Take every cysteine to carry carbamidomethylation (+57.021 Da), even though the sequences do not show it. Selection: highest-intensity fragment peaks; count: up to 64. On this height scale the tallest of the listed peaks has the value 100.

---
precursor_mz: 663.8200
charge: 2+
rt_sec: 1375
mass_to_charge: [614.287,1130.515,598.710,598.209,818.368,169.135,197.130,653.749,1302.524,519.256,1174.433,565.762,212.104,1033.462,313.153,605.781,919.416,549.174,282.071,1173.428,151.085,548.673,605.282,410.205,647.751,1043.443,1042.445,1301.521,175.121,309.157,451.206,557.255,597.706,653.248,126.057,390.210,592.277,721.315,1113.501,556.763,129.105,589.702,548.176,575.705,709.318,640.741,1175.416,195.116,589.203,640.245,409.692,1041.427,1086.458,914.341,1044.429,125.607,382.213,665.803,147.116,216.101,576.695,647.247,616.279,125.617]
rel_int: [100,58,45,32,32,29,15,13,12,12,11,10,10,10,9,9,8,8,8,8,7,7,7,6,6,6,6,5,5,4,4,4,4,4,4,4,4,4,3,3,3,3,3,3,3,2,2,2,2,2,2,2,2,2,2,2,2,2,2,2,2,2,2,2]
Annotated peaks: y1 175.12 | y3 390.21 | y4 519.26 | y6 721.32 | y7 818.37 | y7²⁺ 409.69 | y8 919.42 | y9 1033.46 | y10 1130.52 | y10²⁺ 565.76 | y11²⁺ 614.29 | b2 197.13 | y8-H2O²⁺ 451.21 | y11-H2O²⁺ 605.28 | y11-NH3²⁺ 605.78 | a2 169.14 | int. PN 212.10 | int. NT 216.10 | int. PPN 309.16 | int. PNT 313.15 | int. PPNT 410.21
Best hit: VPPNTPSDEQSR (confident, 99%)
Mods: none
Theoretical neutral mass: 1325.6212 Da
Precursor mass error: +3.2 ppm
Cleavages seen: 9 of 11
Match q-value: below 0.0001

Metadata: Species: Candida albicans. The study examines how loss of the main mitochondrial RNA-degrading complex (mtEXO) changes the mitochondrial proteome of Candida albicans. Proteins from mitochondria isolated from mutant and control strains were compared by LC-MS/MS. Conditions of this sample: material: isolated mitochondria; extract: FASP trypsin digest. The digestion used trypsin. Mass spectrometer LTQ Orbitrap Elite, fragmentation HCD.